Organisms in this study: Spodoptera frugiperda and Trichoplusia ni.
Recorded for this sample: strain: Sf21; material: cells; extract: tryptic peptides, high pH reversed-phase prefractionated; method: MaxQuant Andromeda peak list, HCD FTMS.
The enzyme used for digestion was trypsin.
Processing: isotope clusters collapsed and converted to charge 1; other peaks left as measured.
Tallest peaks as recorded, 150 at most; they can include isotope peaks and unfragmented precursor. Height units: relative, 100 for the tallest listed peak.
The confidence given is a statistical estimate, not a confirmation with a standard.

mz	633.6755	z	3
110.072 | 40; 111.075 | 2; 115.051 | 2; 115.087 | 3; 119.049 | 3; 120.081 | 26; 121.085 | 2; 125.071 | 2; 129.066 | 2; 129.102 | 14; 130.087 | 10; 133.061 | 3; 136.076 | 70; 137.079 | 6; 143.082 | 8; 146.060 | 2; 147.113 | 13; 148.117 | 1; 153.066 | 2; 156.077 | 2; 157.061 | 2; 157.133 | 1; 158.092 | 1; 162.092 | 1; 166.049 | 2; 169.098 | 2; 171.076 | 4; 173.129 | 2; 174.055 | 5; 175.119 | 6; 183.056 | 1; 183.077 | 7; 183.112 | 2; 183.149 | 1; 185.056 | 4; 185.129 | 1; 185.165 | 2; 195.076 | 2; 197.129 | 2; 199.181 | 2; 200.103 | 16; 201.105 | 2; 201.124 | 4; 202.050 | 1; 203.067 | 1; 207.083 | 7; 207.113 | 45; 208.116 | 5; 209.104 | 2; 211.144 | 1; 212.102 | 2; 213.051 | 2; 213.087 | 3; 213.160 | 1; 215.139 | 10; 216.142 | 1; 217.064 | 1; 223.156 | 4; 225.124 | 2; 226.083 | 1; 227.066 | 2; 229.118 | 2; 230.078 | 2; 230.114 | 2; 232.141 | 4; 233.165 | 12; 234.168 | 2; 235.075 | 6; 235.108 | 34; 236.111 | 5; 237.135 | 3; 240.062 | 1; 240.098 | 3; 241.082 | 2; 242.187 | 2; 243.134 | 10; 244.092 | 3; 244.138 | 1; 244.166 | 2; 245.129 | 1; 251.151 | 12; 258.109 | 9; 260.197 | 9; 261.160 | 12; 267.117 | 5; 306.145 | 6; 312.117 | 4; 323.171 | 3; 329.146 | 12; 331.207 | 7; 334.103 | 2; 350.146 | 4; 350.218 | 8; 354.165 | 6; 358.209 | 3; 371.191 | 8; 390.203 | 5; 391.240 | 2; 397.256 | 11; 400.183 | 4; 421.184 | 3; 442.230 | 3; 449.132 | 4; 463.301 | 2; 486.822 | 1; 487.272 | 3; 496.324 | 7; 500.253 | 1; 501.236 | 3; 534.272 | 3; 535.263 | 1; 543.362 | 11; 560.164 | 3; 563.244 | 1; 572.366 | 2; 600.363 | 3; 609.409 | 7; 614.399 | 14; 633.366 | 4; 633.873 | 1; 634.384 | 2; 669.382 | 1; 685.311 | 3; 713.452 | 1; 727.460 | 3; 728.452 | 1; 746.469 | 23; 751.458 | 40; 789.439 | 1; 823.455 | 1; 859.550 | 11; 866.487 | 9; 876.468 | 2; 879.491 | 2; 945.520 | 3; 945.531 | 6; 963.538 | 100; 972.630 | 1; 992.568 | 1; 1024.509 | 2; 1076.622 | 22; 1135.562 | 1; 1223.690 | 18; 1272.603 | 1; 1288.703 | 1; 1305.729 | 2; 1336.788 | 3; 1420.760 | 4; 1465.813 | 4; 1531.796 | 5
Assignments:
- imm. H, 110.072
- imm. H 13C, 111.075
- AA-CO internal, 115.087
- imm. F, 120.081
- imm. F 13C, 121.085
- imm. Y, 136.076
- imm. Y 13C, 137.079
- AA internal, 143.082
- AL-CO internal, 157.133
- y1-NH3, 158.092
- y1, 175.119
- LP-CO internal, 183.149
- AL internal, 185.129
- LV-CO internal, 185.165
- AQ internal, 200.103
- AQ internal 13C, 201.105
- a2, 207.113
- a2 13C, 208.116
- HA internal, 209.104
- LP internal, 211.144
- PD internal, 213.087
- LV internal, 213.160
- EI-CO internal, 215.139
- EI-CO internal 13C, 216.142
- EI-H2O internal, 225.124
- QE-CO internal, 230.114
- y2, 232.141
- IF-CO internal, 233.165
- IF-CO internal 13C, 234.168
- b2, 235.108
- b2 13C, 236.111
- QE-H2O internal, 240.098
- EI internal, 243.134
- EI internal 13C, 244.138
- QE internal, 258.109
- IF internal, 261.160
- b3, 306.145
- AQE internal, 329.146
- y3, 331.207
- PDH internal, 350.146
- QEI internal, 371.191
- EIF internal, 390.203
- AAQE internal, 400.183
- PDHA internal, 421.184
- AQEI internal, 442.230
- y5, 543.362
- b5, 563.244
- y6, 614.399
- y7, 751.458
- y8, 866.487
- y9-H2O, 945.531
- y9, 963.538
- y10, 1076.622
- y11, 1223.690
- y13, 1465.813
Likeliest peptide: YAAQEIFLPDHALVVGR (99%)
Chemical formula: C88H135N23O24 | Matched intensity: 66% | Neutral mass: 1898.005 Da